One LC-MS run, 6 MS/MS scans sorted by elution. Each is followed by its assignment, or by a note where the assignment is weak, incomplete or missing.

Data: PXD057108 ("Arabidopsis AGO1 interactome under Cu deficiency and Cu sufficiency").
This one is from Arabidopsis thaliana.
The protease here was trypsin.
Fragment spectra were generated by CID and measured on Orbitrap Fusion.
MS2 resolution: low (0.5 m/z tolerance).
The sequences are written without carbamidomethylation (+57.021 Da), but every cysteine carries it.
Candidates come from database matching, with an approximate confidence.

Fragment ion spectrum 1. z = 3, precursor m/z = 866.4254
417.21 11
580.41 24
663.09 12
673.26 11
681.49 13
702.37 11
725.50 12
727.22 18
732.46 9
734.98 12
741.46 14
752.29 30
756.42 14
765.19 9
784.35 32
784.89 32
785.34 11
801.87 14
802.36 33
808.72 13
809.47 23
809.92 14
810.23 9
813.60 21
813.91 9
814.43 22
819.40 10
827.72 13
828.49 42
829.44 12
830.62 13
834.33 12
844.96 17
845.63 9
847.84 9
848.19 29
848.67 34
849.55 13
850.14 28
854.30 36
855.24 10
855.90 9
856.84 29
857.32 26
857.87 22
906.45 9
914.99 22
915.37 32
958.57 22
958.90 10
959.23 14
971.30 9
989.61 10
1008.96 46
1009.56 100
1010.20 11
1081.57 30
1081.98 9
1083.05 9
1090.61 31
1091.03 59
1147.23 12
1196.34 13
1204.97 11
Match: STDLYTSSSSSPQQQ[Deamidated]QQTPTIRR [15%] or STDLYTSSSSSPQQQQQTPTIRR selected as M+1 [15%] or STDLYTSSSSSPQQQQ[Deamidated]QTPTIRR [15%] or STDLYTSSSSSPQQ[Deamidated]QQQTPTIRR [15%]
Precursor neutral mass: 2596.254 Da
Identified fragments (first sequence):
417.21 11 b4
580.41 24 b5
663.09 12 unknown
673.26 11 unknown
681.49 13 b6
702.37 11 unknown
725.50 12 unknown
727.22 18 unknown
732.46 9 unknown
734.98 12 unknown
741.46 14 y12++
752.29 30 unknown
756.42 14 unknown
765.19 9 unknown
784.35 32 unknown
784.89 32 y13++
785.34 11 unknown
801.87 14 unknown
802.36 33 unknown
808.72 13 unknown
809.47 23 unknown
809.92 14 unknown
810.23 9 unknown
813.60 21 unknown
813.91 9 unknown
814.43 22 unknown
819.40 10 unknown
827.72 13 unknown
828.49 42 y14++
829.44 12 unknown
830.62 13 unknown
834.33 12 unknown
844.96 17 unknown
845.63 9 unknown
847.84 9 unknown
848.19 29 unknown
848.67 34 unknown
849.55 13 unknown
850.14 28 unknown
854.30 36 unknown
855.24 10 unknown
855.90 9 unknown
856.84 29 unknown
857.32 26 unknown
857.87 22 unknown
906.45 9 unknown
914.99 22 unknown
915.37 32 y16++
958.57 22 unknown
958.90 10 unknown
959.23 14 y17++
971.30 9 unknown
989.61 10 unknown
1008.96 46 unknown
1009.56 100 y18++
1010.20 11 unknown
1081.57 30 unknown
1081.98 9 unknown
1083.05 9 unknown
1090.61 31 unknown
1091.03 59 y19++
1147.23 12 unknown
1196.34 13 unknown
1204.97 11 unknown

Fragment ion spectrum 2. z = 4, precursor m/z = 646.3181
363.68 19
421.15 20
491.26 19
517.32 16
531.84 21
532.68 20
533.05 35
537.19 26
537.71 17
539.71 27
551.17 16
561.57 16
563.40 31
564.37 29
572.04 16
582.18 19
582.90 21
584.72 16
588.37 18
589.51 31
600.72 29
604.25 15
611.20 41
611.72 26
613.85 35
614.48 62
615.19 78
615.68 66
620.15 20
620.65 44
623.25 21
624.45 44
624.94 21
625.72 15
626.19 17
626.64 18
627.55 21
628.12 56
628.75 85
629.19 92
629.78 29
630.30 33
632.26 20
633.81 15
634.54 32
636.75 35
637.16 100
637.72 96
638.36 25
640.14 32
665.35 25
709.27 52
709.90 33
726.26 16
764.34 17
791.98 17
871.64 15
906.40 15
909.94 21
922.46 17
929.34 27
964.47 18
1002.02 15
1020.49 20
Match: unassigned
Precursor neutral mass: 2581.243 Da

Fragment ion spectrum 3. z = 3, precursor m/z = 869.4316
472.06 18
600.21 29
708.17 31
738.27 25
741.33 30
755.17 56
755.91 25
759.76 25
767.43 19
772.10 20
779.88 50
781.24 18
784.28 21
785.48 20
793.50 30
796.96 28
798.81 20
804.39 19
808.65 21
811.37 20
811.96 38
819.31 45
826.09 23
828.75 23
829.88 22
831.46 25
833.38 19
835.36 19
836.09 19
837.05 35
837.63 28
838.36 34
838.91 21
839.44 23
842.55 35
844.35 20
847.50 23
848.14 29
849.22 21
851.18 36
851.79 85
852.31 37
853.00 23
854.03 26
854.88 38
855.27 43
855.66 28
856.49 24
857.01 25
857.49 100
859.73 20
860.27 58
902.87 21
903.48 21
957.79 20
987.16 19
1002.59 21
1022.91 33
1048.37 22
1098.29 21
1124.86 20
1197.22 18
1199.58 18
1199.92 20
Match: DGGETPQVAPPGAAASPLAENISVDNK selected as M+1 [50%]
Precursor neutral mass: 2605.273 Da (M+1 peak)
Identified fragments:
472.06 18 unknown
600.21 29 unknown
708.17 31 unknown
738.27 25 unknown
741.33 30 unknown
755.17 56 unknown
755.91 25 unknown
759.76 25 unknown
767.43 19 unknown
772.10 20 unknown
779.88 50 unknown
781.24 18 unknown
784.28 21 b8
785.48 20 unknown
793.50 30 unknown
796.96 28 unknown
798.81 20 unknown
804.39 19 unknown
808.65 21 unknown
811.37 20 unknown
811.96 38 unknown
819.31 45 unknown
826.09 23 unknown
828.75 23 unknown
829.88 22 unknown
831.46 25 unknown
833.38 19 unknown
835.36 19 unknown
836.09 19 unknown
837.05 35 unknown
837.63 28 unknown
838.36 34 unknown
838.91 21 unknown
839.44 23 unknown
842.55 35 unknown
844.35 20 b19++
847.50 23 unknown
848.14 29 unknown
849.22 21 unknown
851.18 36 unknown
851.79 85 unknown
852.31 37 unknown
853.00 23 unknown
854.03 26 unknown
854.88 38 unknown
855.27 43 b9
855.66 28 unknown
856.49 24 unknown
857.01 25 unknown
857.49 100 unknown
859.73 20 unknown
860.27 58 unknown
902.87 21 unknown
903.48 21 unknown
957.79 20 unknown
987.16 19 unknown
1002.59 21 unknown
1022.91 33 b22++
1048.37 22 unknown
1098.29 21 unknown
1124.86 20 unknown
1197.22 18 unknown
1199.58 18 y11
1199.92 20 unknown

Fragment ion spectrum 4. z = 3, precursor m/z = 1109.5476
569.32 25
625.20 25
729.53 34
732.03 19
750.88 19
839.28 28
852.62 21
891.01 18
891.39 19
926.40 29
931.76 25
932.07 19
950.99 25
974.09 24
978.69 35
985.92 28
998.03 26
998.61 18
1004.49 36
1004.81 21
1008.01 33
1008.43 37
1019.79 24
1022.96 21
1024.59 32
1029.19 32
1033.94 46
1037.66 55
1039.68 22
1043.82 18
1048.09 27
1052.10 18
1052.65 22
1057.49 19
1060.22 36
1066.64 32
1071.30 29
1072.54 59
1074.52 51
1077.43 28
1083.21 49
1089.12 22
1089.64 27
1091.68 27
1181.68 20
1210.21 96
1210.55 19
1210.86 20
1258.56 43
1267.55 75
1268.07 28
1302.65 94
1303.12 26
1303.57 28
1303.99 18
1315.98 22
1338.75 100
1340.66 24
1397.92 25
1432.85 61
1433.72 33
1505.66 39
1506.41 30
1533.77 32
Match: SEVFSTAADGQ[Deamidated]TSVEINVLQGEREFVRDNK [60%] or SEVFSTAADGQTSVEINVLQ[Deamidated]GEREFVRDNK [15%] or SEVFSTAADGQTSVEIN[Deamidated]VLQGEREFVRDNK [10%]
The doubt is over which residue is modified.
Precursor neutral mass: 3325.621 Da
Identified fragments (first sequence):
569.32 25 unknown
625.20 25 unknown
729.53 34 unknown
732.03 19 unknown
750.88 19 unknown
839.28 28 unknown
852.62 21 y14++
891.01 18 unknown
891.39 19 unknown
926.40 29 unknown
931.76 25 unknown
932.07 19 unknown
950.99 25 unknown
974.09 24 unknown
978.69 35 unknown
985.92 28 unknown
998.03 26 unknown
998.61 18 unknown
1004.49 36 unknown
1004.81 21 y27+++
1008.01 33 unknown
1008.43 37 unknown
1019.79 24 unknown
1022.96 21 y17++ or b28+++
1024.59 32 unknown
1029.19 32 unknown
1033.94 46 unknown
1037.66 55 y28+++
1039.68 22 b20++
1043.82 18 unknown
1048.09 27 unknown
1052.10 18 unknown
1052.65 22 unknown
1057.49 19 unknown
1060.22 36 unknown
1066.64 32 y18++
1071.30 29 unknown
1072.54 59 unknown
1074.52 51 unknown
1077.43 28 b11-NH3
1083.21 49 unknown
1089.12 22 unknown
1089.64 27 unknown
1091.68 27 unknown
1181.68 20 y20++
1210.21 96 y21++
1210.55 19 unknown
1210.86 20 b23++
1258.56 43 unknown
1267.55 75 y22++
1268.07 28 unknown
1302.65 94 unknown
1303.12 26 y23++
1303.57 28 unknown
1303.99 18 unknown
1315.98 22 unknown
1338.75 100 y24++
1340.66 24 unknown
1397.92 25 unknown
1432.85 61 y26++
1433.72 33 unknown
1505.66 39 unknown
1506.41 30 unknown
1533.77 32 b28++

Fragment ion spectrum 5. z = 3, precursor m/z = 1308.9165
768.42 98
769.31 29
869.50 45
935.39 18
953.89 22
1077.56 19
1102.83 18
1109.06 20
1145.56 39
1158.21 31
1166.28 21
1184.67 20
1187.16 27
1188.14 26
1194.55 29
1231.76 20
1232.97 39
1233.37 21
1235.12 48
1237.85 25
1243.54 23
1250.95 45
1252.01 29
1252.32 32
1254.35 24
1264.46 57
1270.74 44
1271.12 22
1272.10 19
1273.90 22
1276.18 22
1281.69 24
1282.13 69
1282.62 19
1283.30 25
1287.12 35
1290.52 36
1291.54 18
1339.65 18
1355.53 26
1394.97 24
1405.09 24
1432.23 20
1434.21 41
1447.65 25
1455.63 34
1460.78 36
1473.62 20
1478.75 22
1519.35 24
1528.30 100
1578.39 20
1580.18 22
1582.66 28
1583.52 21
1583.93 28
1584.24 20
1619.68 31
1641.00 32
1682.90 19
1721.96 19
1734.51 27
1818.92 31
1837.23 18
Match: VFETSSISQRPSQVSSADDESDDFYEFTPADFYR selected as M+2 [90%]
PTMs: none | Calculated monoisotopic mass: 3921.7130 Da | Precursor neutral mass: 3923.728 Da (M+2 peak) | Residues whose order the peaks leave open: V1-I7, S8-R10, P11-Q13, V14-D18, D19-D23, F24-Y25, E26-F27, P29-R34
Identified fragments:
768.42 98 y6
769.31 29 y6 iso1
869.50 45 y7
935.39 18 unknown
953.89 22 b18++
1077.56 19 unknown
1102.83 18 unknown
1109.06 20 unknown
1145.56 39 y9
1158.21 31 unknown
1166.28 21 unknown
1184.67 20 unknown
1187.16 27 unknown
1188.14 26 unknown
1194.55 29 unknown
1231.76 20 unknown
1232.97 39 unknown
1233.37 21 unknown
1235.12 48 unknown
1237.85 25 unknown
1243.54 23 unknown
1250.95 45 unknown
1252.01 29 unknown
1252.32 32 unknown
1254.35 24 unknown
1264.46 57 unknown
1270.74 44 unknown
1271.12 22 unknown
1272.10 19 unknown
1273.90 22 unknown
1276.18 22 unknown
1281.69 24 unknown
1282.13 69 unknown
1282.62 19 unknown
1283.30 25 unknown
1287.12 35 unknown
1290.52 36 unknown
1291.54 18 unknown
1339.65 18 unknown
1355.53 26 unknown
1394.97 24 y24++
1405.09 24 unknown
1432.23 20 unknown
1434.21 41 unknown
1447.65 25 b13
1455.63 34 y11
1460.78 36 unknown
1473.62 20 unknown
1478.75 22 unknown
1519.35 24 unknown
1528.30 100 unknown
1578.39 20 b28++
1580.18 22 y27++
1582.66 28 unknown
1583.52 21 unknown
1583.93 28 unknown
1584.24 20 unknown
1619.68 31 unknown
1641.00 32 unknown
1682.90 19 unknown
1721.96 19 unknown
1734.51 27 unknown
1818.92 31 unknown
1837.23 18 unknown

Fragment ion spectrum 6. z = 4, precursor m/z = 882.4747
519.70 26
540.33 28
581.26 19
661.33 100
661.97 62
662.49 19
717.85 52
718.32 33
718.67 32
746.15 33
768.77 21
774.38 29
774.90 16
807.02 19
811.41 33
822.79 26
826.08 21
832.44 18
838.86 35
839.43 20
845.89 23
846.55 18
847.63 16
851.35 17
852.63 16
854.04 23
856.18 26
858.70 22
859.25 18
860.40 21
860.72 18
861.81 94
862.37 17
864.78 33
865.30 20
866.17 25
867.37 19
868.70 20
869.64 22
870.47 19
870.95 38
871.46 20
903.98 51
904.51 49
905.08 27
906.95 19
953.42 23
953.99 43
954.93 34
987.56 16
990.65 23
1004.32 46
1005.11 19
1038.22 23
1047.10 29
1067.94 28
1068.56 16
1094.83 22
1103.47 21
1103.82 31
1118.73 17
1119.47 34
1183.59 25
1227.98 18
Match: AKLGGIPVGVVAVETQTVMQ[Deamidated]IIPADPGQLDSHER [60%] or AKLGGIPVGVVAVETQTVMQIIPADPGQLDSHER selected as M+1 [15%] or AKLGGIPVGVVAVETQ[Deamidated]TVMQIIPADPGQLDSHER [10%]
Precursor neutral mass: 3525.870 Da
Identified fragments (first sequence):
519.70 26 unknown
540.33 28 b6
581.26 19 unknown
661.33 100 y12++
661.97 62 unknown
662.49 19 unknown
717.85 52 y13++
718.32 33 unknown
718.67 32 unknown
746.15 33 unknown
768.77 21 unknown
774.38 29 unknown
774.90 16 unknown
807.02 19 unknown
811.41 33 b17++
822.79 26 unknown
826.08 21 unknown
832.44 18 unknown
838.86 35 unknown
839.43 20 unknown
845.89 23 unknown
846.55 18 unknown
847.63 16 unknown
851.35 17 unknown
852.63 16 unknown
854.04 23 unknown
856.18 26 unknown
858.70 22 unknown
859.25 18 unknown
860.40 21 unknown
860.72 18 b18++
861.81 94 unknown
862.37 17 unknown
864.78 33 unknown
865.30 20 unknown
866.17 25 unknown
867.37 19 unknown
868.70 20 unknown
869.64 22 unknown
870.47 19 unknown
870.95 38 unknown
871.46 20 unknown
903.98 51 unknown
904.51 49 y16++
905.08 27 unknown
906.95 19 unknown
953.42 23 unknown
953.99 43 y17++
954.93 34 unknown
987.56 16 unknown
990.65 23 b20++
1004.32 46 y18++
1005.11 19 unknown
1038.22 23 unknown
1047.10 29 b21++
1067.94 28 unknown
1068.56 16 y19++
1094.83 22 unknown
1103.47 21 unknown
1103.82 31 b22++
1118.73 17 unknown
1119.47 34 y20++
1183.59 25 y21++
1227.98 18 unknown